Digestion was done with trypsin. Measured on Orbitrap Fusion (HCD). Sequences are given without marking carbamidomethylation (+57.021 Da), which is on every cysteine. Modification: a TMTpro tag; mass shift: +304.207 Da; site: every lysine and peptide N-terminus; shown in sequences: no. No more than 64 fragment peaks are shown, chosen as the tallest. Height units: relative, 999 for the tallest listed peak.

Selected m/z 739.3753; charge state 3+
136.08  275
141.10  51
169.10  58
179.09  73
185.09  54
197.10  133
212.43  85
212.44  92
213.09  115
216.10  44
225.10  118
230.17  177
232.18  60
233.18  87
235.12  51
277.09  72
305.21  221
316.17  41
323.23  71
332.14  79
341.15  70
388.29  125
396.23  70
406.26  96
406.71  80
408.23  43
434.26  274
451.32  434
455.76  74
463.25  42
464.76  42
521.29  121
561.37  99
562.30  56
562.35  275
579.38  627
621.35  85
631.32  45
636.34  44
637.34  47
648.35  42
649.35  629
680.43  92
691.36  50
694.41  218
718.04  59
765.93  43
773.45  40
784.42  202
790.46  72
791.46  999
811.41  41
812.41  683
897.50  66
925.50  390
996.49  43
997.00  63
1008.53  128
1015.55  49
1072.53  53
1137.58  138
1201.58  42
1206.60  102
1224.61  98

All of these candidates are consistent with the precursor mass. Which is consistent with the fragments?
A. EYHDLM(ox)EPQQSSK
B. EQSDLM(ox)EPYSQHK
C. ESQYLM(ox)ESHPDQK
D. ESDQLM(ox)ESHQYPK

Candidate C, ESQYLM(ox)ESHPDQK. Matched b and y ions per candidate: 2 for A, 3 for B, 14 for C and 3 for D.

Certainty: 0.99
What each peak is: 136.08 Y immonium, 185.09 int PD-CO, 197.10 int SH-CO, 213.09 int PD, 216.10 int SQ, 225.10 int SH, 235.12 int HP, 277.09 int M(ox)E, 305.21 tag ion, 341.15 int PDQ, 396.23 y4^2+, 406.26 a1, 434.26 b1, 451.32 y1, 455.76 y5-H2O^2+, 464.76 y5^2+, 521.29 b2, 561.37 y2-H2O, 562.35 y2-NH3, 579.38 y2, 621.35 a3, 649.35 b3, 694.41 y3, 718.04 precursor-CH4SO^3+, 773.45 y4-H2O, 784.42 a4, 791.46 y4, 812.41 b4, 897.50 a5, 925.50 b5, 1008.53 b6-CH4SO, 1015.55 y6, 1072.53 b6, 1137.58 b7-CH4SO, 1201.58 b7, 1224.61 b8-CH4SO